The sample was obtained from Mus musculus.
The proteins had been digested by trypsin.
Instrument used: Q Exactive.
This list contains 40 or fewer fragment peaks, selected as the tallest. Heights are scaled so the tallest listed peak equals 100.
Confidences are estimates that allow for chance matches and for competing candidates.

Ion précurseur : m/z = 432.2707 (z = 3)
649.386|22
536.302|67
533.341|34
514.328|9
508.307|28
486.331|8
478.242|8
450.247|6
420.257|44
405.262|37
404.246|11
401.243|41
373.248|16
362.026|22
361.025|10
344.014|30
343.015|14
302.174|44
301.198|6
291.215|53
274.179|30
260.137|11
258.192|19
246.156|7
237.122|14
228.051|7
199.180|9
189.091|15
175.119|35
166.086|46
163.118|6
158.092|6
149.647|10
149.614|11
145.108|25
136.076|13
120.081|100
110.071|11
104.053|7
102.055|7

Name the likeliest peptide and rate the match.
[+144.1021]-LFMLLLEK[+144.1021]
Match confidence: confident, 99%

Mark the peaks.
291.215 = y1, 420.257 = y2, 533.341 = y3, 258.192 = b1, 405.262 = b2, 536.302 = b3, 649.386 = b4, 508.307 = a3, 102.055 = immonium E, 104.053 = immonium M, 120.081 = immonium F, 145.108 = intact tag

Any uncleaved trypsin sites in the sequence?
No missed cleavages.

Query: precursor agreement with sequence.
The calculated value is m/z 432.2731, and the resulting error is -5.5 ppm.